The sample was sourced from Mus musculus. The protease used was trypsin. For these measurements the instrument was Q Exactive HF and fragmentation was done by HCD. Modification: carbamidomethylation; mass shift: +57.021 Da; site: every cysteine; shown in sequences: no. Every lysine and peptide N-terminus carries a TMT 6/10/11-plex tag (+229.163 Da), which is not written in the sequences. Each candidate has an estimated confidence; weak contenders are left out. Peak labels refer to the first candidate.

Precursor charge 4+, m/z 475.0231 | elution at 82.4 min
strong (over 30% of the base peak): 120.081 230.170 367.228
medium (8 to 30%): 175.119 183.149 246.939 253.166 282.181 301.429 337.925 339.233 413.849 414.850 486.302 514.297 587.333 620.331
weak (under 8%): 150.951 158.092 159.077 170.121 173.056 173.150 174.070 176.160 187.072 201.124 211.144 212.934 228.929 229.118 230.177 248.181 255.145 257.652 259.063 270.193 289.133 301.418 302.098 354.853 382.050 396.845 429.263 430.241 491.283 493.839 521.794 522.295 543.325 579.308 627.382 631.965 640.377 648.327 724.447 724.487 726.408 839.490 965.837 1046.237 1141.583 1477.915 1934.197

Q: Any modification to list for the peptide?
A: No modification to report.

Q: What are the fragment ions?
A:
120.081: imm(F)
367.228: b1
230.170: intact tag
514.297: b2
587.333: y5
175.119: y1
339.233: a1
486.302: a2
183.149: internal PL-CO
282.181: internal PLA
158.092: y1-NH3
522.295: y9++ isotope
211.144: internal PL
302.098: internal DGE
521.794: y9++
839.490: y7-NH3
289.133: y2-NH3
726.408: y6-NH3
257.652: b2++
201.124: internal LD-CO
579.308: y10++
159.077: internal GE-CO
173.056: internal DG
187.072: internal GE
627.382: b3
229.118: internal LD
270.193: internal LR

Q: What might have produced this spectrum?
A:
- HFLLDGELRPLAMR 0.99

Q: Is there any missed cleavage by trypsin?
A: No.

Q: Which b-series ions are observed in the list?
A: b1, b2 and b3.